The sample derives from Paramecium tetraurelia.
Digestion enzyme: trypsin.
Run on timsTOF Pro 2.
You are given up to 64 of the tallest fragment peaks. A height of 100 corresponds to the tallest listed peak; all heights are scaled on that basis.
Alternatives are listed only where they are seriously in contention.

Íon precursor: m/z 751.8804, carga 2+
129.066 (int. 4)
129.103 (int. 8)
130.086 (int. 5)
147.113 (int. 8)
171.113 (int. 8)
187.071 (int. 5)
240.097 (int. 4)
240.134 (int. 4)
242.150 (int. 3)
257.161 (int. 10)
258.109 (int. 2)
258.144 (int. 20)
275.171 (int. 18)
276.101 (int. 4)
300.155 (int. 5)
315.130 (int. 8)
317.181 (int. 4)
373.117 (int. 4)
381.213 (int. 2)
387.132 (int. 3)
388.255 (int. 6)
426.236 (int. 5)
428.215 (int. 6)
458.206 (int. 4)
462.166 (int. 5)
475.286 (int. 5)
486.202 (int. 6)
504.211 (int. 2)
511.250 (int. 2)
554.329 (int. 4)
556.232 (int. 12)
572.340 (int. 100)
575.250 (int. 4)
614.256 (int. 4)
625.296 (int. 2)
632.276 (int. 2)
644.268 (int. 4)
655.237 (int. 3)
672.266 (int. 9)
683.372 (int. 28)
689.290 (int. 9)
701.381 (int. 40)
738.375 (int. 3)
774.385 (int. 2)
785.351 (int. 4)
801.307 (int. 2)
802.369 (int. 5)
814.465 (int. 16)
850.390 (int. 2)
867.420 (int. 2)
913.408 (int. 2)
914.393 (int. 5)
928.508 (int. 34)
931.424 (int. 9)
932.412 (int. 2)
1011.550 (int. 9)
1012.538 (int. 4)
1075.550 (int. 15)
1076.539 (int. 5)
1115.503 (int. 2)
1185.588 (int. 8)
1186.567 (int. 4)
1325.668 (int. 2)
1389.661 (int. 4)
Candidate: IGEQM[Oxidation]NIEPSIQK - 0.99
PTMs: oxidation on M5
Explained intensity: 87%
Bonds covered: 12 of 12
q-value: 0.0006
From protein: PiggyBac transposable element-derived protein domain-containing protein (GSPATT00012475001, A0D1N4)
Protein positions: 1063-1075
Species: Paramecium tetraurelia
Order not fixed by the main ion series: none
Identified fragments:
y1	147.113
y2	275.171
y3	388.255
y4	475.286
y5	572.340
y6	701.381
y7	814.465
y8	928.508
y9	1075.550
y12	1389.661
b2	171.113
b3	300.155
b4	428.215
b5	575.250
b6	689.290
b7	802.369
b8	931.424
b10	1115.503
y1-H2O	129.103
y1-NH3	130.086
y2-H2O	257.161
y2-NH3	258.144
y5-H2O	554.329
y6-H2O	683.372
y9-CH4SO	1011.550
y10-H2O	1185.588
y10-NH3	1186.567
y12-CH4SO	1325.668
b5-CH4SO	511.250
b6-CH4SO	625.296
b6-NH3	672.266
b7-CH4SO	738.375
b7-NH3	785.351
b8-CH4SO	867.420
b8-H2O	913.408
b8-NH3	914.393
a7	774.385
int(GE)	187.071
int(EQ-H2O)	240.097
int(IQ)	242.150
int(EQ)	258.109
int(QM[Oxidation])	276.101
int(GEQ)	315.130
int(PSIQ)	426.236
int(GEQM[Oxidation])	462.166
int(M[Oxidation]NIE)	504.211